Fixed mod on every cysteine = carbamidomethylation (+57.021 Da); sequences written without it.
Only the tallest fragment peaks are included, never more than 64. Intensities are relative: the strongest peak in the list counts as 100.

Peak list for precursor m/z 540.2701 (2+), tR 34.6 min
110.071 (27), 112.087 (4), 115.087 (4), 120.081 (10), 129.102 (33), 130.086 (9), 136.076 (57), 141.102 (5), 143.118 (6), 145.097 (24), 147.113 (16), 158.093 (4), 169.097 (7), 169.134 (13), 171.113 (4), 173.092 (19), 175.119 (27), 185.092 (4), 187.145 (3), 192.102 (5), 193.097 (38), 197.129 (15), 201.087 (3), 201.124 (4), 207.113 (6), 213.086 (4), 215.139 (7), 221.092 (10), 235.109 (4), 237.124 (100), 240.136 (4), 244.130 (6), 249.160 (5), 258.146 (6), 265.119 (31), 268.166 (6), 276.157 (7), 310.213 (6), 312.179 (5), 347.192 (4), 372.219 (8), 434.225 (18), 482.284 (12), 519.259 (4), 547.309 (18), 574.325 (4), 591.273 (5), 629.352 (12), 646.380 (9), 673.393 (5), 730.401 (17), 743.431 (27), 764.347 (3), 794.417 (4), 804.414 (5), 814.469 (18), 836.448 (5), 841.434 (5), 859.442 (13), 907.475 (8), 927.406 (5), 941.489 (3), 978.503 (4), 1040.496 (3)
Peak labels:
- y1+ +R, 175.12
- y2+ +H, 312.18
- y4+ +GI, 482.28
- y5+ +F, 629.35
- y6+ +T, 730.40
- y7+ +E, 859.44
- b2+ +GY, 221.09
- y1-NH3+, 158.09
- y7-H2O+, 841.43
- a2+, 193.10
- immonium H, 110.07
- immonium R-NH3, 112.09
- immonium F, 120.08
- immonium Y, 136.08
Proposed peptide: GYETFGIHR
Probability: 0.99
Calculated mass: 1078.5196 Da
Precursor error: +5.6 ppm
Bond coverage: 6 of 8
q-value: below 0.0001
Protein match: 1,4-alpha-glucan-branching enzyme (GBE1, A0A5F9C8G2)
Position in protein: 84-92
Taxon: Oryctolagus cuniculus
Residues the ladder does not order: G1-Y2, G6-I7
Apparently also in the isolation window: TAAYVNAIEK/2 at m/z 540.29, with y1+ 147.11, b2+ 173.09, b3+ 244.13, y2+ 276.16, y5+ 574.33, y6+ 673.39, y7+ 836.45

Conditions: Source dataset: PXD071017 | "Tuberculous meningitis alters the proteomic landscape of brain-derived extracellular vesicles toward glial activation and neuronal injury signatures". Source organism: Oryctolagus cuniculus. Sample conditions: material: brain-derived extracellular vesicles. Cleaved with trypsin. Tandem mass spectra were obtained on Orbitrap Exploris 240.